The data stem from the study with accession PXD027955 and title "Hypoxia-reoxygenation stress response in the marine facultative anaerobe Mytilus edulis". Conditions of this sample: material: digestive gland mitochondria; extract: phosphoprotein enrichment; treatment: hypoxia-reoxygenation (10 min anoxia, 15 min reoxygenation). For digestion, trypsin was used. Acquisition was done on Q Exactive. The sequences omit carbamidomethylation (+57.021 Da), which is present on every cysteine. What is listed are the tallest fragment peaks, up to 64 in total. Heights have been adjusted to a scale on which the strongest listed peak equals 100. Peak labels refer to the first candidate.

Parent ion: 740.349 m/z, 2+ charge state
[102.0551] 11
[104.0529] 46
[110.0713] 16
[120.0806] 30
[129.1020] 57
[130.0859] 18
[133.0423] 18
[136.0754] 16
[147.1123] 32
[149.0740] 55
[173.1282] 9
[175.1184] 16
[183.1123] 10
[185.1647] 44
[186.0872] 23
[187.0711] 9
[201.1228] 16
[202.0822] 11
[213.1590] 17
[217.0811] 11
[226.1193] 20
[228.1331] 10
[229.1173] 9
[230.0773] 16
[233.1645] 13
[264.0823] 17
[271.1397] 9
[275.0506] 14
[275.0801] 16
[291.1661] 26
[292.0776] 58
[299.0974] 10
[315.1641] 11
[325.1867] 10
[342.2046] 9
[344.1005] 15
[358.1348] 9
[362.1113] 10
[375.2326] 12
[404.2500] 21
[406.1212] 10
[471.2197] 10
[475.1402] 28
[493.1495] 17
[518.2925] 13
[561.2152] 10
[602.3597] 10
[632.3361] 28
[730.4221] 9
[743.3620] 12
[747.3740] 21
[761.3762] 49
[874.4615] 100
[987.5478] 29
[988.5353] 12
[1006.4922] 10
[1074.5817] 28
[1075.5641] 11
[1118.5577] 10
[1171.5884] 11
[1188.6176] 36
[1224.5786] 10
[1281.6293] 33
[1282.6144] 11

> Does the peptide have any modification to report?
No, none.

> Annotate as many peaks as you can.
y1 (147.1123), y3 (291.1661), y4 (404.2500), y5 (518.2925), y6 (632.3361), y7 (761.3762), y8 (874.4615), y9 (987.5478), y10 (1074.5817), y11 (1188.6176), b2 (292.0776), b3 (406.1212), b4 (493.1495), y1-18 (129.1020), y1-17 (130.0859), y7-18 (743.3620), y11-17 (1171.5884), b4-18 (475.1402), a2 (264.0823), int(SI-28) (173.1282), int(SI-18) (183.1123), int(SI) (201.1228), int(NS) (202.0822), int(NL) (228.1331), int(CN) (275.0801), int(NSI) (315.1641), int(CNS-18) (344.1005), int(ENN) (358.1348), int(CNS) (362.1113), int(IENN) (471.2197), Imm-E (102.0551), Imm-M (104.0529), Imm-C(cam) (133.0423)

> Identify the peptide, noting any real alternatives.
{"MCNSIIENNLGSK": 0.99}

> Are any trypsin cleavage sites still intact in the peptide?
No missed sites.